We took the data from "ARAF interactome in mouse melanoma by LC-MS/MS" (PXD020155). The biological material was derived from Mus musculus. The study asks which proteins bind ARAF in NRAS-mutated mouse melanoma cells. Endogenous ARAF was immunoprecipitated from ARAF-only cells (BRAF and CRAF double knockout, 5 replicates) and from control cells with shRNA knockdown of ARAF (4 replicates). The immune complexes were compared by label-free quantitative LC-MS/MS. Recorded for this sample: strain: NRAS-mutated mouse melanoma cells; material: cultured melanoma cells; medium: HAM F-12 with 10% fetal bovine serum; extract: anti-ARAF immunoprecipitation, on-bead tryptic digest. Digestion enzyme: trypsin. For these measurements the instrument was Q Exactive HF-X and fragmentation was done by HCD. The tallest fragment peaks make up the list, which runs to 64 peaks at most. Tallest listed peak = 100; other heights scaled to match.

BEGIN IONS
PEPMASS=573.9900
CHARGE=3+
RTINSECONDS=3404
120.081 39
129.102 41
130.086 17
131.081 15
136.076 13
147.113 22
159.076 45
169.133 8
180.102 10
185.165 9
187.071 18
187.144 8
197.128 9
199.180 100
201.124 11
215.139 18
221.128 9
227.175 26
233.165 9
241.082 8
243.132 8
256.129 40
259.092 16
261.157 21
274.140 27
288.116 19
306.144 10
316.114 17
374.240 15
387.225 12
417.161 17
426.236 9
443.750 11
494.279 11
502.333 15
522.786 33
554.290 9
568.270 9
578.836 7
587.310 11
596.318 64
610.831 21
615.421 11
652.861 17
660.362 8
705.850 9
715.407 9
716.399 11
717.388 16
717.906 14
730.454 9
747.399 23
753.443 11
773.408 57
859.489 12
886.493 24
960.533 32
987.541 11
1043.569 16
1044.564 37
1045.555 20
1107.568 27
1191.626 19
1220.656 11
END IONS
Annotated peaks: y1 = 147.113, y2 = 261.157, y2^2 = 131.081, y3 = 374.240, y4 = 502.333, y5 = 615.421, y6 = 730.454, y7 = 859.489, y8 = 960.533, y9 = 1107.568, y9^2 = 554.290, y10 = 1220.656, y10^2 = 610.831, y11^2 = 660.362, y13^2 = 747.399, b2 = 227.175, y1-18 = 129.102, y1-17 = 130.086, y9-64 = 1043.569, y10-64^2 = 578.836, a2 = 199.180, internal-SSV-18 = 256.129, internal-SSV = 274.140, internal-ISSV = 387.225
Possible identities:
- IISSVIM[Oxidation]TEDIKLNK	0.99
PTMs: oxidation on M7; Molecular formula: C75H134N18O25S; Share of listed intensity explained: 43%; Bond coverage: 12 of 14; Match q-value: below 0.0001; Protein match: Eukaryotic translation initiation factor 4 gamma 1 (Eif4g1, Q6NZJ6); Protein's organism: Mus musculus; Precursor neutral mass: 1718.948 Da
Probably mixed in: TGEEIFGTIGMRPNAK/3 at m/z 574.29, with b2 = 159.076, b4 = 417.161, y7 = 773.408, y8 = 886.493, y9 = 987.541, y10 = 1044.564, y11 = 1191.626